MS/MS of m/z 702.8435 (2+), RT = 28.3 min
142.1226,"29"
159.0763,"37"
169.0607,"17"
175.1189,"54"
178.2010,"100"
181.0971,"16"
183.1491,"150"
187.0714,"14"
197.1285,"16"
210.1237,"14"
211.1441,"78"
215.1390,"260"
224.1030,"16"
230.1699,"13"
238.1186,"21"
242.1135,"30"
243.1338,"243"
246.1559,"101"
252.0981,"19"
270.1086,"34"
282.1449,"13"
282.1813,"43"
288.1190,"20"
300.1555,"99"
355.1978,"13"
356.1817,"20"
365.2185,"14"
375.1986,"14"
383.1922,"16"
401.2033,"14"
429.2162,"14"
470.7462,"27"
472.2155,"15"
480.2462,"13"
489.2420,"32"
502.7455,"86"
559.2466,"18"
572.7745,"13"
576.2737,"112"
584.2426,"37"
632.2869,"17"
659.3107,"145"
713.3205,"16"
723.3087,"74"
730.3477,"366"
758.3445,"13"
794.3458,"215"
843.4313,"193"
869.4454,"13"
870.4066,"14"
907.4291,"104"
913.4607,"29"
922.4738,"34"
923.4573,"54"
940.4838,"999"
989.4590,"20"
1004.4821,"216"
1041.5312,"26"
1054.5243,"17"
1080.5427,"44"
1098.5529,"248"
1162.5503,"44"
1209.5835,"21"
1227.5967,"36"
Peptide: LEGTPLAM(+15.99)SNEAR, 99%
Mods: oxidation on M8
Chemical formula: C57H97N17O22S
Bonds covered: 11 of 12
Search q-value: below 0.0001
Source protein: Apolipoprotein L 9b (Apol9b, Q8C7I4)
Location: 240-252
Species: Mus musculus
Measured neutral mass: 1403.672 Da
Interpreted peaks: 175.1189 y1, 215.1390 a2, 243.1338 b2, 246.1559 y2, 270.1086 int. EGT-18, 282.1449 b3-18, 282.1813 int. PLA, 288.1190 int. EGT, 300.1555 b3, 375.1986 y3, 383.1922 b4-18, 401.2033 b4, 429.2162 int. PLAM(+15.99), 470.7462 y9-64^2, 472.2155 y4-17, 480.2462 b5-18, 489.2420 y4, 502.7455 y9^2, 559.2466 y5-17, 572.7745 y11-18^2, 576.2737 y5, 659.3107 y6-64, 723.3087 y6, 730.3477 y7-64, 794.3458 y7, 843.4313 y8-64, 907.4291 y8, 940.4838 y9-64, 1004.4821 y9, 1041.5312 y10-64, 1098.5529 y11-64, 1162.5503 y11, 1227.5967 y12-64

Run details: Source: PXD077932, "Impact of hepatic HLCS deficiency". The sample analysed here came from Mus musculus. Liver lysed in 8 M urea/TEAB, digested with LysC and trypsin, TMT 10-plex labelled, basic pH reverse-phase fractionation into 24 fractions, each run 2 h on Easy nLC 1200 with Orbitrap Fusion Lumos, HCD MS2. Conditions of this sample: run type: fraction series; material: liver; genotype: Hlcs floxed; time: 24 h fasted; tmt mix: eGFP-injected control and iCre-injected Hlcs liver knockout; fraction: 15. Protein digestion was performed with trypsin. Acquisition: HCD on Orbitrap Fusion Lumos.